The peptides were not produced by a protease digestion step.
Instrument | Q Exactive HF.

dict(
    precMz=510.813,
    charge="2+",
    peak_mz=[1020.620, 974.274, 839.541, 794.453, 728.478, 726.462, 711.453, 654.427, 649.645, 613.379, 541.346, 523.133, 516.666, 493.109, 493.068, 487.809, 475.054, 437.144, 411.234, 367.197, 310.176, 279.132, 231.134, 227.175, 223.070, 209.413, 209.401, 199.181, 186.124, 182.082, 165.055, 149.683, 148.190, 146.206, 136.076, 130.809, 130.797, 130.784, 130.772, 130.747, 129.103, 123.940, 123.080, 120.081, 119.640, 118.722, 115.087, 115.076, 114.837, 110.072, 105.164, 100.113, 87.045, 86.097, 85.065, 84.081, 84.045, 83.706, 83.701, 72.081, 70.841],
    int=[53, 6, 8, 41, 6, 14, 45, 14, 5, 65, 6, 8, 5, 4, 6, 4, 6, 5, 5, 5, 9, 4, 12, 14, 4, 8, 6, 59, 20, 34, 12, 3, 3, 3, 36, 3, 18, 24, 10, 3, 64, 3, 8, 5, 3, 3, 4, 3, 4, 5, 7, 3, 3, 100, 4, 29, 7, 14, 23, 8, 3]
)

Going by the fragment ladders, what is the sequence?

Taking the precursor at m/z 510.813 with its charge of 2+, we get a neutral mass of 1019.611 Da.

y ladder, starting at 19.018 for water plus a proton, read from the C-terminus:
y1 182.082: +163.064 = Y
y2 310.176: +128.094 = K
y3 367.197: +57.021 = G
y? 794.453: +427.256 = an unassigned stretch
Delta mass, final y ion to intact peptide (MH+): 226.17 = maybe L/I + L/I

b series, read from the N-terminus, beginning at a proton (1.007):
b2 227.175: +226.168 = maybe L/I + L/I
b? 541.346: +314.171 = tentatively K + W, order unknown
b? 654.427: +113.081 = L/I
b? 711.453: +57.026 = G
b? 839.541: +128.088 = K
From the end of the b ladder to the whole peptide (MH+, less water): 163.07 = Y

Partial sequence: <226.168><314.171>LGKY. L is written for L/I.

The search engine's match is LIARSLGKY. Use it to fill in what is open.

226.168 Da is LI, whose residues add up to 226.168.
314.171 Da is ARS, whose residues add up to 314.170.
Peptide mass: 1019.613 Da (calculated).

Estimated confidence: near certain
Identified fragments: 84.081 [K-NH3 immonium]; 86.097 [L/I immonium]; 136.076 [Y immonium]; 182.082 [y1]; 186.124 [internal GK]; 199.181 [a2]; 227.175 [b2]; 310.176 [y2]; 367.197 [y3]; 541.346 [b5]; 654.427 [b6]; 711.453 [b7]; 794.453 [y7]; 839.541 [b8]; 1020.620 [prec]